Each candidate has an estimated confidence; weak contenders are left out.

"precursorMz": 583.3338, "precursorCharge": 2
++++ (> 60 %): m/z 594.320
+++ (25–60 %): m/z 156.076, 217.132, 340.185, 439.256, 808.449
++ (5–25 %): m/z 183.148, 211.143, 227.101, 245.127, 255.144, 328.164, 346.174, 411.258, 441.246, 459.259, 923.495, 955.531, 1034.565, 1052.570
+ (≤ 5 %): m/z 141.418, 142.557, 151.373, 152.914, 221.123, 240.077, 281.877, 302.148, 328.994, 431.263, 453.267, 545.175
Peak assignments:
156.076	y1 +H
255.144	y2 +V
594.320	y5 +PEL
808.449	y7 +TI
955.531	y8 +F
1052.570	y9 +P
211.143	b2 +LP
459.259	b4 +FT
1034.565	y9-18
441.246	b4-18
183.148	a2
431.263	a4
217.132	PF-28 internal
227.101	PE internal
245.127	PF internal
328.164	PFT-18 internal
340.185	IPE internal
346.174	PFT internal
439.256	PELV internal
453.267	IPEL internal
Match: LPFTIPELVH
Assignment confidence: 99%
Elemental formula: C57H88N12O14 | Precursor error: -1.1 ppm | Intensity explained: 91% | From protein: Serine/threonine-protein kinase/endoribonuclease IRE2 (ERN2, Q76MJ5) | Residues: 104-113 | Neutral mass: 1164.653 Da

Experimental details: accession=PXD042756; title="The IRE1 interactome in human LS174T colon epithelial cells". Organism of origin: Homo sapiens. Experimental condition: strain: LS174T; material: colon epithelial cell line. The digest was prepared with trypsin. For these measurements the instrument was Q Exactive. These are deconvoluted peaks, so an ion of higher charge, the precursor included, can appear at its 1+ m/z.